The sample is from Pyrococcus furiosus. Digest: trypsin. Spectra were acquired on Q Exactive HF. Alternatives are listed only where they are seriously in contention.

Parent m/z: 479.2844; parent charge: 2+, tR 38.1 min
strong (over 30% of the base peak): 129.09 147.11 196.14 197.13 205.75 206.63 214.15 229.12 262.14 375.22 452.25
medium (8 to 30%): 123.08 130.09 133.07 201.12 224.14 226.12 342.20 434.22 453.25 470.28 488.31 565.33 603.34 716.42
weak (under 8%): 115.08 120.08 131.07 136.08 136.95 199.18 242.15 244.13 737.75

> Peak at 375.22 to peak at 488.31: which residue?
The residue matching the gap of 113.09 is leucine or isoleucine (L/I), residue mass 113.08.

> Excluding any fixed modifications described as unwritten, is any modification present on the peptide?
None.

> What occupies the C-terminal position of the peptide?
Lysine [K].

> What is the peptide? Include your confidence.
{"QILDILDK": 0.99}

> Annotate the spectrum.
- 130.09: y1-NH3
- 147.11: y1
- 201.12: internal-LD-CO
- 214.15: a2
- 224.14: b2-H2O
- 229.12: internal-LD
- 242.15: b2
- 244.13: y2-H2O
- 262.14: y2
- 342.20: internal-ILD
- 375.22: y3
- 452.25: b4-H2O
- 470.28: prec-H2O 2+
- 488.31: y4
- 565.33: b5-H2O
- 603.34: y5
- 716.42: y6

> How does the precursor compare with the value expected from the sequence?
The computed m/z is 479.2844; the error is therefore 0.0 ppm.